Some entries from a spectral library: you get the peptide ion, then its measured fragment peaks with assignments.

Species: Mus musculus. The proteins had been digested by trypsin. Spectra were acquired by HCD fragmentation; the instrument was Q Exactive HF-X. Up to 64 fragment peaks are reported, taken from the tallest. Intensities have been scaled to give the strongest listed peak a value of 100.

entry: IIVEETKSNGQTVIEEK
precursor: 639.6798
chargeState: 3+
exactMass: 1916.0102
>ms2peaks
956.5415|100
324.1298|52
306.1192|30
199.1804|26 <a2>
547.3031|20
845.9283|18 <y15(2+)>
963.4520|16
538.2997|14
147.1127|13 <y1>
136.0758|13
859.4918|12
227.1755|12 <b2>
1133.5593|10
478.7738|10
218.1497|9
489.2657|9
317.2182|9
1062.5217|9
1104.5542|9 <y10>
689.3857|8
778.3920|8
622.8201|8
796.3965|6 <y14(2+)>
235.1187|6
591.2867|6
820.3958|6
175.1191|6
267.1133|6
631.3334|6
229.1182|6
518.2842|5 <y4>
201.1230|5
602.3500|5
553.2731|5
739.3970|5
667.3542|5 <y12(2+)>
810.4325|5
157.1337|4
837.4180|4 <y15-17(2+)>
1093.5701|4
891.4730|4
787.3881|4 <y14-18(2+)>
387.1965|4 <KSNG internal>
616.8274|4 <y11(2+)>
249.1599|4
288.1079|4
665.3064|4
962.5057|4
731.8674|4 <y13(2+)>
173.1279|4
802.4529|4
258.1444|4 <y2-18>
390.2066|4
860.4828|4
903.4664|4 <y8>
938.5166|4
902.4618|4 <y16(2+)>
185.1279|4
622.3146|4
405.1990|3 <y3>
156.0763|3
276.1547|3 <y2>
536.2678|3
828.4343|3 <y7-18>
$$$$
Match probability: 99%

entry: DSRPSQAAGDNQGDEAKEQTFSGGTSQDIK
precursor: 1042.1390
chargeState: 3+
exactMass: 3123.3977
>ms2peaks
1036.4574|100 <prec-17(3+)>
1433.0924|87 <b28(2+)>
215.1384|82
260.1956|65 <y2>
1003.7949|64 <y29(3+)>
892.4347|55 <y9>
985.4285|53 <b10>
1397.6483|52 <y13>
1039.5085|47 <y10>
1399.5720|47 <b14>
1140.5483|45 <y11>
1195.5166|43
1867.7672|42
1036.1438|40 <prec-18(3+)>
1268.6161|38 <y12>
928.8997|37 <b18(2+)>
1599.6519|34 <b16>
992.9293|33 <b19(2+)>
863.4106|32 <y16(2+)>
359.1675|32 <b3>
1070.4843|31 <y20(2+)>
1194.5189|29
1528.6222|28 <b15>
805.4014|27 <y8>
813.3920|25 <b8>
1227.5377|23 <b12>
302.1700|23
798.9029|23 <y15(2+)>
1868.7408|21
1375.5953|21 <b27(2+)>
1525.7272|21 <y14>
1849.7378|20
742.3428|19 <b7>
1529.5948|18
826.3602|18
1251.5674|18 <y12-17>
1040.4976|17
1424.5803|17 <b28-17(2+)>
1780.7247|15
1160.5090|15 <b22(2+)>
1284.5374|15 <b13>
1030.4716|15
763.3718|15 <y14(2+)>
1099.4684|14 <b11>
1269.5829|14
870.3941|13 <b9>
890.8708|13
1384.1124|13
1034.4386|12 <b20-18(2+)>
1038.8500|12
375.2202|12 <y3>
673.2611|12
919.8853|12 <b18-18(2+)>
1651.6681|12
1021.4545|11
1383.5924|11
1038.3278|11
1032.4591|11
1522.6499|11
1108.4728|10 <b21-17(2+)>
1596.7488|10
671.3028|10 <b6>
949.4423|10 <y18(2+)>
590.3086|10 <y5>
$$$$
Match probability: 99%

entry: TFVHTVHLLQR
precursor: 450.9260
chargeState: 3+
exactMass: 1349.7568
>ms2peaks
703.4236|100
675.3768|97
221.1282|89 <a2>
352.2156|76
199.1802|69
537.2409|67
110.0715|61 <immonium H>
606.3712|51
195.0873|46
120.0809|36 <immonium F>
266.1248|34
502.2917|32 <y8(2+)>
175.1186|32 <y1>
129.1024|32
866.5206|32 <y7>
493.2869|25 <y8-18(2+)>
237.1347|25
529.3460|23 <y4>
227.1753|23
147.1129|21
416.2594|21 <y3>
666.4061|20 <y5>
249.1233|20 <b2>
561.3370|19
217.3155|18
460.2831|17
788.4628|17
333.7044|17 <y5(2+)>
365.1922|16
575.3292|16
214.6400|15
765.4800|15 <y6>
143.1179|14
130.0865|13
167.0932|13
178.0610|12
650.3206|12
658.3494|12
502.2040|12
239.1129|12
619.8367|11
551.8278|11 <y9(2+)>
136.0754|10
389.2500|10
478.2752|10
335.1975|10 <y8(3+)>
500.7898|10
686.3987|10
329.1883|9
479.2674|9
657.3656|9
338.1821|9 <VHT internal>
220.1077|9
542.8218|9 <y9-18(2+)>
303.1771|9 <y2>
622.3281|8
569.2828|8
216.0977|8
364.0239|8
260.1964|8
166.0608|8
343.1610|8
288.1671|8
343.2085|7
$$$$
Match probability: 99%

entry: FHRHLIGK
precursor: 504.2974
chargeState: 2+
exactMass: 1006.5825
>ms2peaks
300.0615|100
299.0610|94
129.1022|73 <y1-18>
167.0550|61
110.0715|55 <immonium H>
416.0355|49
204.1339|45 <y2>
149.0448|43
147.1124|40 <y1>
84.0811|40 <immonium K-17>
320.1998|40
86.0968|34 <immonium L/I>
282.0515|27
345.9758|27
281.0500|23
301.0591|21
253.0925|20
360.0287|20
346.1918|20 <b5(2+)>
495.2732|19
639.3921|19
168.0550|19
344.9750|18
130.0864|18 <y1-17>
332.1953|18
70.0657|17
91.0577|17
415.0344|16
171.1120|16
419.2489|16
199.1072|15
359.0269|14
691.3783|13 <b5>
186.1232|13 <y2-18>
402.7370|12 <b6(2+)>
380.6893|12
239.0942|12
417.0334|11
430.7647|11 <y7(2+)>
305.1814|10
285.1353|10 <b2>
215.1389|10
150.0451|10
317.2192|10 <y3>
388.7367|9
442.2410|9
244.1662|8
72.0813|8
143.1176|8
418.9963|8
578.2960|8 <b4>
346.9747|8
454.7682|8
120.0807|7 <immonium F>
410.2467|7
226.1177|7
175.1188|7
221.0841|7
288.1197|7
804.4641|6 <b6>
837.4960|6
486.2563|6
73.0473|6
486.7752|6
$$$$
Match probability: 99%